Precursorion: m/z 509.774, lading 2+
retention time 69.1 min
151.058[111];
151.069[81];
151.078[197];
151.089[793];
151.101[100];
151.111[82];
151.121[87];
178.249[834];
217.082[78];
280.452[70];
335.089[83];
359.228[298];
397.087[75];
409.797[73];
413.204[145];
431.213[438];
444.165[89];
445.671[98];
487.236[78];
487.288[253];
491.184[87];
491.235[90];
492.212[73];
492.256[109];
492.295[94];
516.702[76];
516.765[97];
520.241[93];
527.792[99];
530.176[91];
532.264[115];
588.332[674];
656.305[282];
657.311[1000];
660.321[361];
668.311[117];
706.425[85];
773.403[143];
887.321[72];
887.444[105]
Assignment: SETITQLNL (prob. 0.99)
Modified residues: none; Chemical formula: C43H75N11O17; Calculated mass: 1017.5342 Da; Cleavages seen: 6 of 8; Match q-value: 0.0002; Organism: Homo sapiens; Order not shown by the fragments: S1-E2, T3-I4
Fragment annotation:
b2	217.082
y3	359.228
b4-H2O	413.204
b4	431.213
y4	487.288
b5	532.264
y5	588.332
b6	660.321
b7	773.403
b8	887.444

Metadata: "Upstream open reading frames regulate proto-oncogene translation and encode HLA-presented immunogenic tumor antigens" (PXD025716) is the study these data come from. The analysed material came from Homo sapiens. Immunopeptidome study searching for HLA class I ligands derived from upstream open reading frames (uORFs) in malignant and benign tissues to find tumor-associated antigens. This deposit holds only benign CD34-enriched hematopoietic progenitor cells from five donors, each measured in 3 to 5 technical replicate injections. Experimental condition: material: CD34-enriched hematopoietic progenitor cells from mobilized blood; clinical group: benign (no hematological malignancy); extract: HLA class I peptides (W6/32 immunoaffinity); method: nano-LC-MS/MS, Orbitrap Fusion Lumos, CID, positive. A protease was not used on the sample before the peptides were measured. The data were collected using CID fragmentation.